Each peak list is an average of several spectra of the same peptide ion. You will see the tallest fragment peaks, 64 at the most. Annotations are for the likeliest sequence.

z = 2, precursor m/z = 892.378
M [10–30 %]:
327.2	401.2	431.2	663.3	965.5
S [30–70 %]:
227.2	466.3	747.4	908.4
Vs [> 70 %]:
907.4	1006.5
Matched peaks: y7+ (747.4); y8+ +C[+57.0215] (907.4); y9+ +V (1006.5); b5-H2O+ (466.3); y8+ 13C (908.4)
First choice: Q[-17.0265]AEGDFFVC[+57.0215]TPEEGSK
How sure: uncertain, 60%
Runners-up: anything else, uncertain, 40%

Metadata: Organism(s): Escherichia coli. MS2 fragmentation method: HCD. Fragment tolerance: 0.5 m/z.